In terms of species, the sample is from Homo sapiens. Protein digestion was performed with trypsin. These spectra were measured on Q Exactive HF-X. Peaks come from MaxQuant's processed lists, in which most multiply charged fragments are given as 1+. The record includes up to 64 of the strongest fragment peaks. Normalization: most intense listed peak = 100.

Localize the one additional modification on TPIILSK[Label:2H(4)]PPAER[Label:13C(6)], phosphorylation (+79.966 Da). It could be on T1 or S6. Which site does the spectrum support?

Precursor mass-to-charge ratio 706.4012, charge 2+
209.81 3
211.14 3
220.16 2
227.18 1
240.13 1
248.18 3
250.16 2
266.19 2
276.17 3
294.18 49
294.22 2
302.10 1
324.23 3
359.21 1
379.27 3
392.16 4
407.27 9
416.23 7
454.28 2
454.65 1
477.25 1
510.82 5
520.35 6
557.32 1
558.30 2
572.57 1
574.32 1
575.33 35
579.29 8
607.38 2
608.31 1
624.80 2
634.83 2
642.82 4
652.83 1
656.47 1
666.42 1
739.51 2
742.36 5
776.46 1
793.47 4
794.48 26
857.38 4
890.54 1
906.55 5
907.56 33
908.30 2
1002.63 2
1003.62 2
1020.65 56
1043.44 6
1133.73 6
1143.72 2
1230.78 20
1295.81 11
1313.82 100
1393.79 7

Modified at T1: T[Phospho]PIILSK[Label:2H(4)]PPAER[Label:13C(6)]. With the modification on T1 there is a fit to y7+ at 794.48, y8+ at 907.56 and y9+ at 1020.65; with it on S6 there is not.

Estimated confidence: confident
Identified fragments:
| m/z | ion |
|---|---|
| 211.14 | internal PI |
| 220.16 | internal SK[Label:2H(4)] |
| 227.18 | internal II |
| 294.18 | b3-H3PO4+ |
| 324.23 | internal PII |
| 392.16 | b3+ |
| 407.27 | b4-H3PO4+ |
| 454.28 | y8++ |
| 510.82 | y9++ |
| 520.35 | b5-H3PO4+ |
| 557.32 | y5-H2O+ |
| 558.30 | y5-NH3+ |
| 575.33 | y5+ |
| 607.38 | b6-H3PO4+ |
| 656.47 | internal PIILSK[Label:2H(4)] |
| 739.51 | b7-H3PO4+ |
| 794.48 | y7+ |
| 890.54 | y8-NH3+ |
| 907.56 | y8+ |
| 1002.63 | y9-H2O+ |
| 1003.62 | y9-NH3+ |
| 1020.65 | y9+ |
| 1133.73 | y10+ |
| 1230.78 | y11+ |